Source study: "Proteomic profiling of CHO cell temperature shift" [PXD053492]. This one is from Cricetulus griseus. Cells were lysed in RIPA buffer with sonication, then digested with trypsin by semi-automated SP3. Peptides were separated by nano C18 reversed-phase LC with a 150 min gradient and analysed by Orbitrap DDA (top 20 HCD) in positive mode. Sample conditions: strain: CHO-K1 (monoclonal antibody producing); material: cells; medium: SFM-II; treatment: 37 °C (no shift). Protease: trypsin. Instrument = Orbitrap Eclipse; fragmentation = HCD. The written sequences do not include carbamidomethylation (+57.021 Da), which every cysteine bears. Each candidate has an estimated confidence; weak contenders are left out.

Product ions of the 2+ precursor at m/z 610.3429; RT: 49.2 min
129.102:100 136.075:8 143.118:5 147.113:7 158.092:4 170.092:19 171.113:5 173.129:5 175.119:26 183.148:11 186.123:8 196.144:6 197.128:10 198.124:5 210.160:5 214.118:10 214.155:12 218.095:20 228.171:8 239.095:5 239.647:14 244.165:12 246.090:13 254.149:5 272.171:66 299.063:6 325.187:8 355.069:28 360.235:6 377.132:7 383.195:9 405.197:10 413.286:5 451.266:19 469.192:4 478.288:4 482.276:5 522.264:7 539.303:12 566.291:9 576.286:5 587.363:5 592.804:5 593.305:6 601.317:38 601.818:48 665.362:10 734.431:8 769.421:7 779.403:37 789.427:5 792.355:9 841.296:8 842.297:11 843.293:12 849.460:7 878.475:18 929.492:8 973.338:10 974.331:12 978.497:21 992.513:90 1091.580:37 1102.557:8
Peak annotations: {"175.119": "y1 +R", "451.266": "y3 +YI", "566.291": "y4 +D", "665.362": "y5 +V", "779.403": "y6 +N", "878.475": "y7 +V", "992.513": "y8 +N", "1091.580": "y9 +V", "228.171": "b2 +KV", "769.421": "b7", "158.092": "y1-NH3", "210.160": "b2-H2O", "325.187": "b3-NH3", "136.075": "Y immonium"}
Likeliest peptide: KVNVNVDYIR
Reliability: confident, 99%
Mods: none; Precursor error: -0.7 ppm; Share of listed intensity explained: 30%